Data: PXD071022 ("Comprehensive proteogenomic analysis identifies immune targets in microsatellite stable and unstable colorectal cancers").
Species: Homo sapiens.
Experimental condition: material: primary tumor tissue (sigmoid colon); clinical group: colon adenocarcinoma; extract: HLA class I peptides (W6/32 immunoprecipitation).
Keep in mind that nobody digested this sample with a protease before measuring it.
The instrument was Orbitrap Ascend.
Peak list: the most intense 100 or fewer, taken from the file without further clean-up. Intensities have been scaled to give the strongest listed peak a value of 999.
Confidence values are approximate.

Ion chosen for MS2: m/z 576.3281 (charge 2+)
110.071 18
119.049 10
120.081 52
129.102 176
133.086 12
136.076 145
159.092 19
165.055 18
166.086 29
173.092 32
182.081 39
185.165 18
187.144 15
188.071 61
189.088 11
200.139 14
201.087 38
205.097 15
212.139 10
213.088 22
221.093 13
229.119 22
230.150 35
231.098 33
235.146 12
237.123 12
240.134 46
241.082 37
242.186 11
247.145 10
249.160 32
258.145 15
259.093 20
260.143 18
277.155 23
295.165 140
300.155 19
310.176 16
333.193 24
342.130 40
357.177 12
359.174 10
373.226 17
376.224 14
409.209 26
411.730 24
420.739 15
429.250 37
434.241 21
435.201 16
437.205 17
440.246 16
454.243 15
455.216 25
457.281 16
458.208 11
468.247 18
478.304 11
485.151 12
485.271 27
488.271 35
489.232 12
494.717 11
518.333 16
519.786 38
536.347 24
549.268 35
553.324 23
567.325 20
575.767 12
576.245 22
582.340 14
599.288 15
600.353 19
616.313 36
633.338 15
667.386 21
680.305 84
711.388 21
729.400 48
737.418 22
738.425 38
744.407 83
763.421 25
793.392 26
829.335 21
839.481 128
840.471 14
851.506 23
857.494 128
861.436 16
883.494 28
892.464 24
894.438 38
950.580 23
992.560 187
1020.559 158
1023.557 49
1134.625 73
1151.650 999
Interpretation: KENIMKLYL (confidence 0.99)
Mass error: -0.3 ppm
Intensity explained: 56%
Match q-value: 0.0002
Protein: TRPM8 channel-associated factor 1 (TCAF1, Q9Y4C2)
Location: 907-915
Taxon: Homo sapiens
Observed mass: 1150.642 Da
Residues the ladder does not order: N3-I4
Fragment assignments: 295.165 = y_2; 536.347 = y_4; 667.386 = y_5; 1023.557 = y_8; 258.145 = b_2; 485.271 = b_4; 616.313 = b_5; 744.407 = b_6; 857.494 = b_7; 429.250 = b_7^2+; 1020.559 = b_8; 277.155 = y_2-H2O; 518.333 = y_4-H2O; 240.134 = b_2-H2O; 468.247 = b_4-NH3; 599.288 = b_5-NH3; 839.481 = b_7-H2O; 840.471 = b_7-NH3; 420.739 = b_7-NH3^2+; 230.150 = a_2; 457.281 = a_4; 992.560 = a_8; 567.325 = p-H2O^2+; 1151.650 = p; 357.177 = internal-ENI; 359.174 = internal-NIM; 373.226 = internal-IMK; 136.076 = immonium Y